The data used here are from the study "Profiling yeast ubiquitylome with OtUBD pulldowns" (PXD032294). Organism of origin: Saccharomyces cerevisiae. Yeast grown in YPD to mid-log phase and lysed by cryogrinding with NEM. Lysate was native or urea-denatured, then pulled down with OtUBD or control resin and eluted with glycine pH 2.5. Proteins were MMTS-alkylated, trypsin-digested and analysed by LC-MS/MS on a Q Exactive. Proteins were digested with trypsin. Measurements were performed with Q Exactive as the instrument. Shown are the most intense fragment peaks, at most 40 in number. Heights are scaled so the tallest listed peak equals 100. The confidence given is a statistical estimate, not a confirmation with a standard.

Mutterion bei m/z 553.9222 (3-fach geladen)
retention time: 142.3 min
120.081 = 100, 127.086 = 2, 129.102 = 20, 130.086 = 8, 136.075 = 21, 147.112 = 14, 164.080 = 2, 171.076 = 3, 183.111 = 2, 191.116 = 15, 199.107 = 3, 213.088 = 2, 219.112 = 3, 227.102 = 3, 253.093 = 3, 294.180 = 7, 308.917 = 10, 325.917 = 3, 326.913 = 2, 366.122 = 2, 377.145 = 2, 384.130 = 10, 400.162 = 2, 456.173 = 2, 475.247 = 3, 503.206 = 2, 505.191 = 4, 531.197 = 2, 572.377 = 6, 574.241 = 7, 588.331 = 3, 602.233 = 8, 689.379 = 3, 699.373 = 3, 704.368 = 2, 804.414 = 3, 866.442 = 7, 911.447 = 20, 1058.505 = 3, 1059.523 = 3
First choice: FAMDHFPDYELFK - secure
Molecular formula: C80H106N16O21S | Monoisotopic mass: 1658.7439 Da | Measured neutral mass: 1658.745 Da
Fragment annotation: imm. F (120.081) | y(1)-H2O+ (129.102) | y(1)-NH3+ (130.086) | imm. Y (136.075) | y(1)+ (147.112) | a(2)+ (191.116) | int(PD) (213.088) | b(2)+ (219.112) | int(DH) (253.093) | y(2)+ (294.180) | int(MDH) (384.130) | int(DHF) (400.162) | int(PDYE) (505.191) | int(MDHF) (531.197) | a(5)+ (574.241) | b(5)+ (602.233) | y(5)+ (699.373) | y(7)+ (911.447) | y(8)+ (1058.505)